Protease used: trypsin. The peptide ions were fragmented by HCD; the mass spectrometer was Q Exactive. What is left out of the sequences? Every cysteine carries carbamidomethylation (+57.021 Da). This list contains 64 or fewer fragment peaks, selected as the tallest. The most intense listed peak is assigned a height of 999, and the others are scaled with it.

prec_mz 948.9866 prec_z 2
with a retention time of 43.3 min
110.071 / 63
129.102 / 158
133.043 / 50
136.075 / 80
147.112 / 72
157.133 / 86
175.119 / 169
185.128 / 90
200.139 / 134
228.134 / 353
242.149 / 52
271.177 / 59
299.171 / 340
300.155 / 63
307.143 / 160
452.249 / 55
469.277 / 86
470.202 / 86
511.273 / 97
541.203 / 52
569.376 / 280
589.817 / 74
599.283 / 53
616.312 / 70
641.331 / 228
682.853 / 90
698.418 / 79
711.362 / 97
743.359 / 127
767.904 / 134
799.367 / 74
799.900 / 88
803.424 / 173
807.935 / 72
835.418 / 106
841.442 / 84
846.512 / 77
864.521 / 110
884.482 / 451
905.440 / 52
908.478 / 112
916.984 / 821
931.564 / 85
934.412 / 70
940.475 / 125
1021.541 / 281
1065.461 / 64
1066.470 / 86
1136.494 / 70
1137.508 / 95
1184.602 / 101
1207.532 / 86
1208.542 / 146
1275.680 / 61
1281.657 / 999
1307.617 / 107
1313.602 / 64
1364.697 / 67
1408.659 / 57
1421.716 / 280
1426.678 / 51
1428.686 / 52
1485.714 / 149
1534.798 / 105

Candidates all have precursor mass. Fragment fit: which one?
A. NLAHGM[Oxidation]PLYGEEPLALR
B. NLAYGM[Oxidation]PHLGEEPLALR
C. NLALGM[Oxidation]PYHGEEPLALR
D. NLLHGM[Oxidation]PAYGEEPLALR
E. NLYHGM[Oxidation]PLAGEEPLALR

C - NLALGM[Oxidation]PYHGEEPLALR.

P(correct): 0.99
Annotated peaks:
ion	m/z
Imm-H	110.07
Imm-Y	136.08
y1	175.12
a2	200.14
b2	228.13
int(ALG)	242.15
a3	271.18
b3	299.17
b5-17	452.25
b5	469.28
y9^2	511.27
y5	569.38
b6-17	599.28
b6	616.31
y11^2	641.33
y6	698.42
y13-64^2	711.36
y13^2	743.36
y14-64^2	767.90
y14^2	799.90
y15-64^2	803.42
y15^2	835.42
y8	884.48
precursor-64^2	916.98
precursor-17^2	940.48
y9	1021.54
y10	1184.60
y11	1281.66
y12-64	1364.70
y13-64	1421.72
y12	1428.69
y13	1485.71
y14-64	1534.80
Probably mixed in: ALDSTTVAAHESEIYCK, charge 2, m/z 947.95; its peaks: y1 147.11, b2 185.13, b3 300.16, y2 307.14, y6 799.37, y8 1065.46, y10 1207.53